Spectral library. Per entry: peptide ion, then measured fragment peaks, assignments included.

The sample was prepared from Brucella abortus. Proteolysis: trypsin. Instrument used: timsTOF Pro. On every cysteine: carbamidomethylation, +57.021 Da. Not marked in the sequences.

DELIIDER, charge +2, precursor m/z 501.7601
199.070	3	?
199.076	1	?
200.056	2	?
217.082	13	a2
218.076	2	?
227.067	2	b2-H2O
227.175	2	internal LI
228.049	5	?
236.101	1	?
245.077	23	b2
246.069	2	?
262.103	1	?
286.152	2	y2-H2O
287.131	1	?
288.205	1	?
304.161	38	y2
326.120	2	?
330.166	8	a3
332.171	1	?
340.150	4	b3-H2O
353.219	1	?
357.179	1	?
358.160	26	b3
366.202	1	?
366.220	1	?
375.770	2	?
392.253	2	?
400.221	1	?
402.165	7	y3-NH3
419.169	1	?
419.189	24	y3
419.234	2	?
429.175	3	?
430.226	1	?
435.186	2	?
443.252	2	a4
470.275	1	?
471.241	4	b4
492.728	2	?
492.753	2	parent-H2O²⁺
515.244	3	y4-NH3
532.273	95	y4
532.304	3	?
533.229	3	?
533.483	1	?
552.284	1	?
577.279	1	?
590.345	1	?
590.368	1	?
603.309	4	?
603.340	1	?
610.322	1	?
611.344	1	?
645.358	100	y5
647.339	3	?
647.380	2	?
655.331	2	?
725.374	2	?
758.359	1	?
758.441	56	y6
759.405	4	?
760.432	2	?
776.374	2	?
890.450	2	?
Conf.: secure

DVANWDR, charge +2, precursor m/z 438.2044
257.130	2	?
272.142	2	?
279.100	2	?
279.823	2	?
286.088	2	?
290.147	4	y2
295.139	2	?
301.130	2	internal NW
302.112	2	internal WD
333.182	1	?
339.166	2	?
362.101	2	?
371.140	2	?
376.157	2	?
385.153	1	?
385.814	3	?
386.186	3	?
399.132	2	?
401.176	3	?
432.245	2	?
446.233	2	?
449.202	1	?
459.197	4	y3-NH3
476.227	10	y3
476.280	1	?
480.214	1	?
486.212	2	?
491.161	1	?
501.250	2	?
504.226	3	?
508.280	1	?
515.211	2	?
529.259	2	?
545.218	1	?
556.214	6	?
556.231	2	?
558.427	2	?
559.209	1	?
559.277	2	?
569.305	2	?
573.240	14	y4-NH3
590.268	31	y4
597.225	2	?
601.241	5	?
610.275	2	?
626.275	5	?
628.277	2	?
629.242	4	?
643.301	3	y5-H2O
644.273	7	y5-NH3
655.183	1	?
661.287	6	?
661.303	100	y5
664.294	3	?
672.265	1	?
674.319	2	?
674.368	2	?
688.265	1	?
689.379	2	?
694.306	2	?
717.322	2	?
765.341	4	?
770.359	4	?
780.314	1	?
Conf.: secure

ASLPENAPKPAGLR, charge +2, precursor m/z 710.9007
254.152	3	b3-H2O
323.241	1	?
341.148	4	internal PEN
405.252	2	y8²⁺
412.183	2	internal PENA
462.272	2	y9²⁺
462.775	3	?
498.260	2	b5
513.318	7	y5
517.801	2	y10-H2O²⁺
518.753	2	?
532.295	1	?
536.251	1	?
566.810	6	y11-NH3²⁺
570.311	1	?
581.834	1	?
594.287	1	b6-H2O
608.278	1	?
623.850	1	b13²⁺
631.856	4	y12²⁺
632.368	4	?
666.305	2	b7-NH3
666.326	1	?
675.390	2	y13²⁺
682.345	3	?
683.327	1	b7
702.815	1	?
703.352	1	?
712.843	2	?
738.461	9	y7
739.445	2	?
740.469	3	?
767.258	1	?
775.376	1	?
809.493	3	y8
933.486	1	?
938.454	2	?
1033.483	5	?
1149.637	54	y11
1404.785	4	?
1419.640	4	?
1420.691	3	?
1420.792	100	parent
Conf.: secure

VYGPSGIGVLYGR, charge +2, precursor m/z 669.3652
236.150	2	?
242.118	2	?
258.147	3	internal SGI
293.103	3	?
310.205	3	?
327.199	2	?
362.171	3	?
368.682	3	?
377.180	4	?
384.226	17	?
386.217	3	?
394.214	4	?
395.206	9	y3
396.203	3	?
399.196	2	b4-H2O
412.221	9	internal PSGIG
414.227	3	?
435.233	2	?
455.223	2	?
469.225	3	?
471.248	2	?
476.259	2	?
485.318	4	?
501.782	3	?
503.369	3	?
505.314	4	?
508.290	22	y4
509.787	17	y10²⁺
529.292	3	y11-H2O²⁺
530.798	3	?
531.279	4	?
537.826	3	?
538.318	4	?
540.307	3	?
546.298	3	?
553.792	4	?
575.280	3	?
587.340	2	?
607.363	4	y5
608.358	4	?
624.824	8	?
629.330	6	?
642.293	3	?
647.356	2	y6-NH3
664.381	52	y6
671.364	5	?
671.879	3	?
675.364	2	?
676.359	4	?
713.357	2	b8-H2O
731.386	3	b8
779.457	9	?
834.464	4	?
834.490	7	y8
835.482	7	?
921.529	6	y9
922.524	7	y9 M+1
941.474	3	?
949.508	3	?
1018.578	8	y10
1075.593	100	y11
1076.568	5	?
1238.652	29	y12
1337.712	16	?
Conf.: secure

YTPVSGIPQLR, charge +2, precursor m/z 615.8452
256.156	1	?
265.121	2	b2
266.148	1	?
299.179	1	?
308.159	1	?
323.173	1	?
330.211	1	?
340.202	1	?
341.175	1	?
344.156	2	b3-H2O
345.153	1	?
405.175	1	?
426.267	5	y8-H2O²⁺
434.242	1	?
440.758	2	?
442.230	2	?
454.273	3	?
455.264	2	?
474.787	7	y9-H2O²⁺
483.255	1	?
513.318	15	y4
534.311	2	y10²⁺
534.820	3	?
535.313	2	?
551.317	1	internal PVSGIP
585.323	1	?
598.325	2	?
606.842	5	parent-H2O²⁺
607.339	5	parent-NH3²⁺
626.410	2	y5
683.419	15	y6
770.455	51	y7
869.521	8	y8
966.574	100	y9
Conf.: secure